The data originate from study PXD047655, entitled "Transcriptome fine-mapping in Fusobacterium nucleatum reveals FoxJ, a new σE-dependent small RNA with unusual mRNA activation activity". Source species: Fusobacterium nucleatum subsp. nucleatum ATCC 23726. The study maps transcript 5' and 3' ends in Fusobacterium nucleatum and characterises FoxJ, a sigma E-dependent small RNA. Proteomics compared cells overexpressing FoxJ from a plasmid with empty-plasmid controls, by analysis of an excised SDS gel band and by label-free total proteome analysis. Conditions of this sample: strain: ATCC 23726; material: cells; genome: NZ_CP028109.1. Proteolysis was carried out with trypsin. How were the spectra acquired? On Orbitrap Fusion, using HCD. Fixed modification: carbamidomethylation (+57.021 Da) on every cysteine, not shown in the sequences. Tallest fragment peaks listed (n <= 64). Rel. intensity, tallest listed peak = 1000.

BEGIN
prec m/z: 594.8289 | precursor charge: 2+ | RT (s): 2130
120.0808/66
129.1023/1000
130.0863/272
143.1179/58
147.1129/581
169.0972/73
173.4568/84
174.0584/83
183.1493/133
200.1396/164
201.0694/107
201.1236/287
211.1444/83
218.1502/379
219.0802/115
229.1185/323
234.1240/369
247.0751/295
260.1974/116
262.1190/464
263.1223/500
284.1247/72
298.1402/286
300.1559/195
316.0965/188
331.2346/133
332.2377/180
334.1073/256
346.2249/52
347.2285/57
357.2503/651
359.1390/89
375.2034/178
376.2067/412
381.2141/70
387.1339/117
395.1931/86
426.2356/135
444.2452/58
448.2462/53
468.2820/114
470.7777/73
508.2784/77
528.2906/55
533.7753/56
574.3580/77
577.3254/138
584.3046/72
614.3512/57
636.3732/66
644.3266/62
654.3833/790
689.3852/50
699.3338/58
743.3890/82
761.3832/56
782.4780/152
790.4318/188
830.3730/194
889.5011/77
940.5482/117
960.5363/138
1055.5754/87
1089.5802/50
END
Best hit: VEAVTDKVEAK - 0.99
Modified residues: none
Formula: C51H89N13O19
Explained intensity: 34%
Backbone bonds with an ion: 9 of 10
Species: Fusobacterium nucleatum
Neutral mass: 1187.643 Da
Peak labels:
y1: 147.1129
y2: 218.1502
y5: 574.3580
y6: 689.3852
y7: 790.4318
y8: 889.5011
y9: 960.5363
y10: 1089.5802
b2: 229.1185
b3: 300.1559
b7: 743.3890
y1-H2O: 129.1023
y1-NH3: 130.0863
y2-H2O: 200.1396
b4-H2O: 381.2141
a2: 201.1236
internal-VTDK: 444.2452
Probably co-isolated: MDSAKPAEPLK/2 at m/z 593.81, with b2 247.0751, y2 260.1974, b3 334.1073, y3 357.2503, y6 654.3833, y7 782.4780, b8 830.3730, y9 940.5482, y10 1055.5754